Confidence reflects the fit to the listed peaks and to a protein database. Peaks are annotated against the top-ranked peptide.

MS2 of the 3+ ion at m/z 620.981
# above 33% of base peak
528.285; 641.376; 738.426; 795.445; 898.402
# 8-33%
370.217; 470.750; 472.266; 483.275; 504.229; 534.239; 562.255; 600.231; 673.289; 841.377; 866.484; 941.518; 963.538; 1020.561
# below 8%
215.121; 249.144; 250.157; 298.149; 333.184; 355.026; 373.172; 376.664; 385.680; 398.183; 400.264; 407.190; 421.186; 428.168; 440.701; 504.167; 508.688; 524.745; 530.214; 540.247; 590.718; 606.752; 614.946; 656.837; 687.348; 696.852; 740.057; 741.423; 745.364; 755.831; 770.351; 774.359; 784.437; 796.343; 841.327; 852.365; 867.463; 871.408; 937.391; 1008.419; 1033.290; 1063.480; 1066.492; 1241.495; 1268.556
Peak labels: 376.66 [b8-H2O²⁺], 385.68 [b8²⁺], 421.19 [b9²⁺], 440.70 [b10-H2O²⁺], 524.75 [b12-H2O²⁺], 528.29 [y6], 562.26 [b13²⁺], 641.38 [y7], 673.29 [b7], 738.43 [y8], 770.35 [b8], 795.45 [y9], 841.38 [b9], 866.48 [y10], 898.40 [b10], 963.54 [y11], 1020.56 [y12], 1066.49 [b12]
Best hit: GDRGETGPAGPAGPIGPAGAR
Estimated confidence: high
Elemental formula: C77H125N27O27
Monoisotopic mass: 1859.9238 Da
Cleavages seen: 9 of 20
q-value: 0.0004
Source protein: Collagen alpha-1(I) chain (Col1a1, P11087)
Location: 1053-1073
Precursor neutral mass: 1859.921 Da
Specificity: one end was not made by the enzyme
Residues whose order the peaks leave open: G1-G7, G16-R21

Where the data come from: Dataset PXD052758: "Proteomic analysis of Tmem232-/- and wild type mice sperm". The sample derives from Mus musculus. Recorded for this sample: material: sperm from caudal epididymis; time: 8 weeks old; multiplexed genotypes: Tmem232 knockout and wild type. Proteins were digested with trypsin. For these measurements the instrument was timsTOF Pro. Note that fragments of known charge are reported as if singly charged.